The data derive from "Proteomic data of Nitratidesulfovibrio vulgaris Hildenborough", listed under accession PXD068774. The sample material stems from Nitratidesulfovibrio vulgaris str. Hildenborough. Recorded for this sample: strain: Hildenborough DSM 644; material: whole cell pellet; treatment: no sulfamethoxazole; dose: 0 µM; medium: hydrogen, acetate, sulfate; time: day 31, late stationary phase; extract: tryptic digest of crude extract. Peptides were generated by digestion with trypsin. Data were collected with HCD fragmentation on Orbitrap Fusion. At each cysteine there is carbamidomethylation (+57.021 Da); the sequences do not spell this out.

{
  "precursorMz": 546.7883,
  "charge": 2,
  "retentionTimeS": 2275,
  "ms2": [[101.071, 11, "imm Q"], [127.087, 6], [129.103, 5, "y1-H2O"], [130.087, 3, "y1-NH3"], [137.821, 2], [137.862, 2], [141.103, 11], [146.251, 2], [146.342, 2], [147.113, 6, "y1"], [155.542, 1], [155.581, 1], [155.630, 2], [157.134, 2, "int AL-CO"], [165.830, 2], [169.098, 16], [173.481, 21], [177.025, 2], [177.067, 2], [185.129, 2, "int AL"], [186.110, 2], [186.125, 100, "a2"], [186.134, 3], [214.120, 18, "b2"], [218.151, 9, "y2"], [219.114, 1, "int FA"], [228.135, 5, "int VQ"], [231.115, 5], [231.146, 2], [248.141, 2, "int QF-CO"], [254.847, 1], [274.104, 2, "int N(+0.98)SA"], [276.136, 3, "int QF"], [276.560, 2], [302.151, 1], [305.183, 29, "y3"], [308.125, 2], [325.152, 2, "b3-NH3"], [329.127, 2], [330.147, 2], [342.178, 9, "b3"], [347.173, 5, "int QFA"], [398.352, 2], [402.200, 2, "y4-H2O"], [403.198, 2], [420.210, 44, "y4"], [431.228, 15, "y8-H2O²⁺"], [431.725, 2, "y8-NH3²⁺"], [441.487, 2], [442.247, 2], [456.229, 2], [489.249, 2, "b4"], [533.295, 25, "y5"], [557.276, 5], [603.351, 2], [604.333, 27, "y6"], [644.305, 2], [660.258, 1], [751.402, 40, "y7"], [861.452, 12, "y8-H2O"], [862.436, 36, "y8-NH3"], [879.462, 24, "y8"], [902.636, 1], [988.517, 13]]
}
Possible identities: {"NVQFALN(+0.98)SAK": "99%"}
Modifications: deamidation on N7
Molecular formula: C48H77N13O16
Calculated mass: 1091.5611 Da
Mass error: +0.8 ppm
Backbone bonds with an ion: 8 of 9
From protein: OmpA family protein (DVU_1422, Q72C62)
Residues: 253-262
Residues whose order the peaks leave open: N1-V2